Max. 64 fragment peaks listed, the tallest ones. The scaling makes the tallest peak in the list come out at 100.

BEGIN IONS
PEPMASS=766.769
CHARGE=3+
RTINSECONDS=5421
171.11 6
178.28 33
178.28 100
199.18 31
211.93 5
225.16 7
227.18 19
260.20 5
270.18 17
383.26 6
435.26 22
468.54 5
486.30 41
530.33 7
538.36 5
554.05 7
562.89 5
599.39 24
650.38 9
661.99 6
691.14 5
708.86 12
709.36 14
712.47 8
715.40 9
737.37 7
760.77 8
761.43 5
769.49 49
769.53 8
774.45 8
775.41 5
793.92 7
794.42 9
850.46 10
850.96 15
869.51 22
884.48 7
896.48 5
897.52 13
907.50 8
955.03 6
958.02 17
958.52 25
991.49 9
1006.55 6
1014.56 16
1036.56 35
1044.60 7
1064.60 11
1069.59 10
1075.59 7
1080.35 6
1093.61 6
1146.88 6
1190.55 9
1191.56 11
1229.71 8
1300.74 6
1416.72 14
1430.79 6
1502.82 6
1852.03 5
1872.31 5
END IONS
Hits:
* IIYDLRPMALDDLGLIPTLR: 0.90
Chemical formula: C105H176N26O29S | Calculated mass: 2297.2817 Da | Bond coverage: 9 of 19 | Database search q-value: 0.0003 | Precursor neutral mass: 2297.285 Da
Peak identities:
y4 486.30
y5 +I 599.39
y6 +L 712.47
y7 +G 769.49
y16(2+) 897.52
y17(2+) +D 955.03
y18(2+) +Y 1036.56
b2 +II 227.18
b6 774.45
b12 1416.72
b12(2+) 708.86
b14(2+) +LG 793.92
b15(2+) +L 850.46
a2 199.18
prec-H2O(3+) 760.77
b12(2+) 13C 709.36
b14(2+) 13C 794.42
b15(2+) 13C 850.96

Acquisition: Taxonomy: Bacillus subtilis subsp. subtilis str. 168. Conditions of this sample: strain: 168; material: cells, soluble proteome; treatment: in-cell crosslinking with DSSO; extract: crosslinked peptides enriched by cation exchange and size exclusion chromatography. Proteins were cut into peptides with trypsin. MS instrument: Orbitrap Fusion Lumos.